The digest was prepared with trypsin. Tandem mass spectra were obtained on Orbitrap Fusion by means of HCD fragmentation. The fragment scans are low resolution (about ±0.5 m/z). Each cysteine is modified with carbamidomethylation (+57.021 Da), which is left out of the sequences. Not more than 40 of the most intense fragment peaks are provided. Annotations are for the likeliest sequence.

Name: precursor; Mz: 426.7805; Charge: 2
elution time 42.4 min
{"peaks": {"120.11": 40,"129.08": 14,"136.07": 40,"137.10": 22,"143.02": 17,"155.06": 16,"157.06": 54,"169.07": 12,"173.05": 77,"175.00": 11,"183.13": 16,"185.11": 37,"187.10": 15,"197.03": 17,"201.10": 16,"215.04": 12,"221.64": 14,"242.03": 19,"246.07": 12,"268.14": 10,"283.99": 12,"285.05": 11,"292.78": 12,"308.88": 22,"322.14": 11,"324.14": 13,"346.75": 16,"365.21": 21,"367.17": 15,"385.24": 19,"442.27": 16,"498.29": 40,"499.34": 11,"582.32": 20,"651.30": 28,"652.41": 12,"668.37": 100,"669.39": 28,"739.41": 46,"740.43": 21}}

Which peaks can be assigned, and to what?
668.37 [y6+]; 157.06 [a2+]; 739.41 [y7+]; 498.29 [y4+]; 185.11 [y1+ or b2+]; 669.39 [y6+ M+1]; 740.43 [y7+ M+1]; 385.24 [y3+]; 242.03 [b3+]; 367.17 [y3-H2O+]; 499.34 [y4+ M+1]

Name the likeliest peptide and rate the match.
1) LAGLLTVR(+10.01) (0.99)

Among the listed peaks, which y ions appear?
y3, y4, y6 and y7.

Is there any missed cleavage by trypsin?
No site was missed.

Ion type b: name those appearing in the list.
b3.

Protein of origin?
Homocitrate dehydratase, mitochondrial (ACO2, P39533), residues 248 to 255.